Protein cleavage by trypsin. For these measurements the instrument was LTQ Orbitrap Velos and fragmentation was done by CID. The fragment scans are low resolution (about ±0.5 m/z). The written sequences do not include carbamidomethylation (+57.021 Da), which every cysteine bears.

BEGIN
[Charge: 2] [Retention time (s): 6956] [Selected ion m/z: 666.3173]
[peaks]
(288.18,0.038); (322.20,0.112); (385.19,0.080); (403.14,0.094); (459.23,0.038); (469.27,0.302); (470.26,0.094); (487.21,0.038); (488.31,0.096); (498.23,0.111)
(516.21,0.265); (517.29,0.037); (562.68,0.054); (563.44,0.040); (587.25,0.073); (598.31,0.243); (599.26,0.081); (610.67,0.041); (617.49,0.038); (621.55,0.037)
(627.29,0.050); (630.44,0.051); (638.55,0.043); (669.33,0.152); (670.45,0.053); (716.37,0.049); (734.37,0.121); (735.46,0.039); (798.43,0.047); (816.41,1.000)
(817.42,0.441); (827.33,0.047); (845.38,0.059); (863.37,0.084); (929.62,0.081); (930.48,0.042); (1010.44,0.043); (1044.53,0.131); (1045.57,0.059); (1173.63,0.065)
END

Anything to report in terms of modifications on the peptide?
No, none to report.

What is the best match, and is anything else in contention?
SAEDIFAEFFR
Confidence in the match: confident, 99%
Close rivals: none

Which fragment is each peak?
288.18 b3, 322.20 y2, 385.19 b4-H2O, 403.14 b4, 469.27 y3, 470.26 y3 isotope, 488.31 a5, 498.23 b5-H2O, 516.21 b5, 517.29 b5 isotope, 587.25 y9 2+, 598.31 y4, 599.26 y4 isotope, 669.33 y5, 670.45 y5 isotope, 716.37 b7-H2O, 734.37 b7, 735.46 b7 isotope, 798.43 y6-H2O, 816.41 y6, 817.42 y6 isotope, 845.38 b8-H2O, 863.37 b8, 929.62 y7, 930.48 y7 isotope, 1010.44 b9, 1044.53 y8, 1045.57 y8 isotope, 1173.63 y9

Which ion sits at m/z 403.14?
m/z 403.14 is labelled b4, which refers to the first 4 residues (SAED), charge 1+.

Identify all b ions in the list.
b3, b4, b5, b7, b8 and b9.

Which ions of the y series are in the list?
y2, y3, y4, y5, y6, y7, y8 and y9.

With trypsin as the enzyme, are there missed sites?
None were missed.